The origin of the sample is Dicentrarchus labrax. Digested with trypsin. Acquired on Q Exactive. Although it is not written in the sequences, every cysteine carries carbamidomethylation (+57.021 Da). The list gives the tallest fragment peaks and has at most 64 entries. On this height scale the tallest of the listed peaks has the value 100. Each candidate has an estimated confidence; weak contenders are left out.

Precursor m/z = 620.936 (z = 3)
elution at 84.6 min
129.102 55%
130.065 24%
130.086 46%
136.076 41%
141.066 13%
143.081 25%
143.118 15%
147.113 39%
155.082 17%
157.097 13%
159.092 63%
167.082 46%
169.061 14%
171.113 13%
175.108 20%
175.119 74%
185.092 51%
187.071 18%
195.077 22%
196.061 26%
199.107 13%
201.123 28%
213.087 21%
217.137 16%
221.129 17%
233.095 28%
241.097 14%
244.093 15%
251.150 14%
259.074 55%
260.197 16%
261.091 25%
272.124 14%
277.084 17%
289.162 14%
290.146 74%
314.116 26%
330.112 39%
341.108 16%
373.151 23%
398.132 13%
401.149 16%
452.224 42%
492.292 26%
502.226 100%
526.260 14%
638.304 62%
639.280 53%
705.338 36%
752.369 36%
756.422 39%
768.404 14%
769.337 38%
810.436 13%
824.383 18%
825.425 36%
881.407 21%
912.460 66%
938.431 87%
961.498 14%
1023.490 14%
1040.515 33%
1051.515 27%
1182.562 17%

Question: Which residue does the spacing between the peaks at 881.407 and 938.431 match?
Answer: The separation is 57.024, consistent with glycine (G) at residue mass 57.021.

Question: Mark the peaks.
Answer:
y1 +R	175.119
y2 +D	290.146
y4 +PD	502.226
y5 +H	639.280
y6 +L	752.369
y7 +E	881.407
y8 +G	938.431
y9 +I	1051.515
y9^2	526.260
y10 +M	1182.562
b2 +EM[+15.9949]	277.084
b2-64	213.087
b2-18	259.074
b3-18	330.112
b4-18	401.149
internal AAE	272.124

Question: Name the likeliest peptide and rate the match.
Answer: EM[+15.9949]AAEMMIGELHPDDR [99%]

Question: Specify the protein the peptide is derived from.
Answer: Cytochrome b5 (cyb5a, A0A8C4NQ54), residues 76 to 91.

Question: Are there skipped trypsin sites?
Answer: Zero.

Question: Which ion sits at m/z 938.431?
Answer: At m/z 938.431: y8, corresponding to the last 8 residues (GELHPDDR), charge 1+.

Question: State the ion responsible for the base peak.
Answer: The peak at m/z 502.226 comes from y4, that is, the last 4 residues (PDDR), charge 1+.